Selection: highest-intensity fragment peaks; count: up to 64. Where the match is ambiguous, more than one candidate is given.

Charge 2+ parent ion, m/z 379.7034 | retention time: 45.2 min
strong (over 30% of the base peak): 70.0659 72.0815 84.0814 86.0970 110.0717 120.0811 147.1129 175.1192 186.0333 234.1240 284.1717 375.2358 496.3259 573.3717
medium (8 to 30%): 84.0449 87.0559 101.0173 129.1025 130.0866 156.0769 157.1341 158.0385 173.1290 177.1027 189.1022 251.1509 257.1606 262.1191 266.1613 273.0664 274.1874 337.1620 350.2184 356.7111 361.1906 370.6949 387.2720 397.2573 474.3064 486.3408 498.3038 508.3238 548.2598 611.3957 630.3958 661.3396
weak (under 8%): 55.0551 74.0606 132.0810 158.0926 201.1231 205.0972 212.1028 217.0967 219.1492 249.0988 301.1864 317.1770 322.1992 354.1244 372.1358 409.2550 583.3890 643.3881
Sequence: LPC[+57.0215]GGVR
Assignment confidence: 85%
Other contenders: none close
Mass error: +2.3 ppm; Matched intensity: 24%; Cleavages seen: 3 of 6; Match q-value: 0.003; Protein: TNFAIP3-interacting protein 1 (TNIP1, Q15025); Taxon: Homo sapiens
Peaks accounted for: 175.1192 (y1); 274.1874 (y2); 548.2598 (y5); 158.0926 (y1-NH3); 257.1606 (y2-NH3); 370.6949 (precursor-H2O++); 372.1358 (int. PC[+57.0215]GG); 70.0659 (imm P); 72.0815 (imm V); 86.0970 (imm L/I)

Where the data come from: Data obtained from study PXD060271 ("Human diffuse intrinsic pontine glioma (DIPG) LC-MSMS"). The biological material was derived from Homo sapiens. Protein digestion was performed with trypsin. For these measurements the instrument was Q Exactive HF and fragmentation was done by HCD.